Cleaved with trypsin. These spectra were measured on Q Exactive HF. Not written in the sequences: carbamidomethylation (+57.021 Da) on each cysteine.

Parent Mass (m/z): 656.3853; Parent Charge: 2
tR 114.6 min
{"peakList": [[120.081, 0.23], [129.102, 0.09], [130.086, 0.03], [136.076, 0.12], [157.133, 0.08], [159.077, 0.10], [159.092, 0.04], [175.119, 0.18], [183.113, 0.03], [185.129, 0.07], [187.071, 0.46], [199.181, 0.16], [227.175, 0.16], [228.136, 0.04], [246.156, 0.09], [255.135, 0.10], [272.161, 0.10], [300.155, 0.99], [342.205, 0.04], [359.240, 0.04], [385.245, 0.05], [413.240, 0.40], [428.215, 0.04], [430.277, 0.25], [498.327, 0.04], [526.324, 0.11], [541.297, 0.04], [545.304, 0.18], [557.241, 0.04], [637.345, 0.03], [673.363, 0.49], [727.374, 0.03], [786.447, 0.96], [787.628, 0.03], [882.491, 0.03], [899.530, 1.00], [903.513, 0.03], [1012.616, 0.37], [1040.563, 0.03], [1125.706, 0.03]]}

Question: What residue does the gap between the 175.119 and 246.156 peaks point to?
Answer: The gap amounts to 71.037; the matching residue is alanine (A) at residue mass 71.037.

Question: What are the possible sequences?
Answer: DAIVQAELLIAR
Posterior probability: 0.98
Other possibilities: none close

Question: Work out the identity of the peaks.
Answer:
ion	m/z
y1+	175.119
y2+	246.156
y3+	359.240
y9+	1012.616
y10+	1125.706
b2+	187.071
b3+	300.155
a2+	159.077
a3+	272.161
int VQAE	428.215

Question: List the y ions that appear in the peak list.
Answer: y1, y2, y3, y9 and y10.

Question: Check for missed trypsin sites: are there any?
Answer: No, none.

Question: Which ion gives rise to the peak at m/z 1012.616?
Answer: The annotation at m/z 1012.616 is y9+, which stands for the last 9 residues (VQAELLIAR), charge 1+.

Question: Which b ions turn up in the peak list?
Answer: b2 and b3.